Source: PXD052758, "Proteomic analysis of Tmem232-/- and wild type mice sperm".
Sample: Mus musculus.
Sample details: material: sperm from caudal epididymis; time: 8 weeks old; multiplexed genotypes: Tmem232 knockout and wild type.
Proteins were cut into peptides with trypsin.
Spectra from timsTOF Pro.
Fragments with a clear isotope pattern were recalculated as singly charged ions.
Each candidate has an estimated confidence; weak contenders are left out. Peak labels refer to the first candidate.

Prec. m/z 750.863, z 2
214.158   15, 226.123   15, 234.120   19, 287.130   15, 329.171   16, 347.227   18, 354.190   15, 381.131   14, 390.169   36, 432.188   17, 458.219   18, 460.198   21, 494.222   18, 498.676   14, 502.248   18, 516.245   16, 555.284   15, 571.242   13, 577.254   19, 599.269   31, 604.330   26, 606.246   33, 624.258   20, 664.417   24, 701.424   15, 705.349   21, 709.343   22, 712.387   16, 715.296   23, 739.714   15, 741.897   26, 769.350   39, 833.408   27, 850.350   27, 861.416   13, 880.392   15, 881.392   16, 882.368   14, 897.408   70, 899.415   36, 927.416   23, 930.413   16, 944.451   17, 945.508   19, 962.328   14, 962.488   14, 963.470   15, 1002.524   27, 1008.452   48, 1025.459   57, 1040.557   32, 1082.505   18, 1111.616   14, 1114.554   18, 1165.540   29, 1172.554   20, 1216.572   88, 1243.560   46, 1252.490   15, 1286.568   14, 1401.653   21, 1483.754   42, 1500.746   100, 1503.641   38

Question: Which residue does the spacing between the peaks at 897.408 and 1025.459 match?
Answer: Gap of 128.051 observed, consistent with residue mass 128.059 for glutamine (Q).

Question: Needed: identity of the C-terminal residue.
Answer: K, lysine.

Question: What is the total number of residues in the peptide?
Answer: 12 residues.

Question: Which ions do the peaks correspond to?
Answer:
494.222 → y4
769.350 → y6 +FQ
897.408 → y7 +Q
1025.459 → y8 +Q
1286.568 → y10 +NF
705.349 → y6-CH4SO
833.408 → y7-CH4SO
880.392 → y7-NH3
1008.452 → y8-NH3
861.416 → b7-H2O
881.392 → y7-NH3 M+1

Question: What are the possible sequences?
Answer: TINFQQFQEAM(ox)K
Assignment confidence: 99%

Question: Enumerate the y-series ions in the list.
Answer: y4, y6, y7, y8 and y10.

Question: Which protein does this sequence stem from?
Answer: Tubulin polymerization-promoting protein family member 2 (Tppp2, Q0P5Y3), residues 64 to 75.